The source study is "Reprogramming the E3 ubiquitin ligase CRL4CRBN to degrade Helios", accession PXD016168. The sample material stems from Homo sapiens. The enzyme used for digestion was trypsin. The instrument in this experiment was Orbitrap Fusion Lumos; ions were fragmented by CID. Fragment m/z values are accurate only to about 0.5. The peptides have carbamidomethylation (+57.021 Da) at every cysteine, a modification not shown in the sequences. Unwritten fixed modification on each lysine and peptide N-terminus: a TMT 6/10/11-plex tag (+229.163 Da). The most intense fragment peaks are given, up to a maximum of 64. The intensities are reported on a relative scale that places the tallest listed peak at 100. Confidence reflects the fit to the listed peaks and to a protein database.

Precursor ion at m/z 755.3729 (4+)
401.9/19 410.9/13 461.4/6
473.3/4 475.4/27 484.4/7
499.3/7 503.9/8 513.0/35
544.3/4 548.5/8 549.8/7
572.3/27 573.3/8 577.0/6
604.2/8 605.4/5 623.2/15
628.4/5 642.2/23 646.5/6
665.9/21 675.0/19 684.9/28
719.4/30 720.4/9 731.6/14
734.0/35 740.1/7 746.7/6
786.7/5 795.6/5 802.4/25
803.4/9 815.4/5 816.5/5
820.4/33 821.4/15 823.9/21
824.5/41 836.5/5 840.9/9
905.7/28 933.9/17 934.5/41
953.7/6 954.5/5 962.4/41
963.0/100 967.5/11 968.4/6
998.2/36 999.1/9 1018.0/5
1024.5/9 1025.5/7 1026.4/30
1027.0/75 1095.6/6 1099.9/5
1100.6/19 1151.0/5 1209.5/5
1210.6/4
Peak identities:
  499.3 y(4)
  628.4 y(5) +E
  646.5 y(11) 2+
  675.0 y(12) 2+ +G
  731.6 y(13) 2+ +L
  795.6 y(14) 2+ +Q
  823.9 y(15) 2+ +G
  905.7 y(16) 2+ +Y
  933.9 y(17) 2+ +G
  623.2 y(17) 3+
  962.4 y(18) 2+ +G
  642.2 y(18) 3+
  998.2 y(19) 2+ +A
  1026.4 y(20) 2+ +G
  684.9 y(20) 3+
  1099.9 y(21) 2+ +F
  734.0 y(21) 3+
  473.3 b(3) +EGG
  572.3 b(4) +V
  719.4 b(5) +F
  820.4 b(6) +T
  410.9 b(6) 2+
  967.5 b(7) +F
  1024.5 b(8) +G
  513.0 b(8) 2+
  1095.6 b(9) +A
  548.5 b(9) 2+
  1209.5 b(11) +GG
  840.9 b(23) 3+
  802.4 b(6)-H2O
  573.3 b(4) isotope
  720.4 b(5) isotope
  803.4 b(6)-H2O isotope
  821.4 b(6) isotope
  968.4 b(7) isotope
  1025.5 b(8) isotope
  1210.6 b(11) isotope
Likeliest peptide: EGGVFTFGAGGYGQLGHNSTSHEINPR [0.99]
Modified residues: only the fixed ones
Theoretical neutral mass: 3017.4583 Da
Mass error: +1.4 ppm
Protein's organism: Homo sapiens